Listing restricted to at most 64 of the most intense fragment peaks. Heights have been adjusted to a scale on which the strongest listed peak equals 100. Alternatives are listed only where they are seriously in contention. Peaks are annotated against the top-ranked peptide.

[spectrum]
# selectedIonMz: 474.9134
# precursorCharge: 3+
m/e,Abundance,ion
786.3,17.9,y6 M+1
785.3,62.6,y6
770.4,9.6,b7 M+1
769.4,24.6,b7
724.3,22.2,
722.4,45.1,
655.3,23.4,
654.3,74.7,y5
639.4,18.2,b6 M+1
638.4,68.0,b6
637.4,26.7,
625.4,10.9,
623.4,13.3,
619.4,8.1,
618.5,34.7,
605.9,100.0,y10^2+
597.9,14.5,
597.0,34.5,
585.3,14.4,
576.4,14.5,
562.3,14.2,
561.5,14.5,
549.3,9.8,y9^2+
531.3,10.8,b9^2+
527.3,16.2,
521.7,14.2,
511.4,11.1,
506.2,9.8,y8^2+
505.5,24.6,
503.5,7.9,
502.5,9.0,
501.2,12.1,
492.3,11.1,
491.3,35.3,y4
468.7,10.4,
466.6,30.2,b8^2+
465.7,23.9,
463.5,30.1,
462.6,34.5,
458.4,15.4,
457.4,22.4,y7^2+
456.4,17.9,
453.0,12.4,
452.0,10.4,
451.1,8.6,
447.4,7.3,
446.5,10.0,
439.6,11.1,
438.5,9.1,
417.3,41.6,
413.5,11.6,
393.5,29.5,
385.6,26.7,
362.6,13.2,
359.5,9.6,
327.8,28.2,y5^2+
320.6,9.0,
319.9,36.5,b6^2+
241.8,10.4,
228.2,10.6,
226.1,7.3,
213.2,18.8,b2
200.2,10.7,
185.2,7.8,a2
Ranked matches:
1) IVISPQMYESQK (almost certain)
PTMs: none | Formula: C63H103N15O20S | Calculated mass: 1421.7225 Da | Error: -2.9 ppm | Observed mass: 1421.718 Da

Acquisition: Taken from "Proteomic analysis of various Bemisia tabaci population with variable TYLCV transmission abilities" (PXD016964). Species: Bemisia tabaci. Sample details: material: whole adult insects; medium: cotton seedlings. Digestion enzyme: trypsin. Instrument: LTQ Orbitrap Velos. Low-resolution MS/MS; allow 0.5 m/z on fragment masses.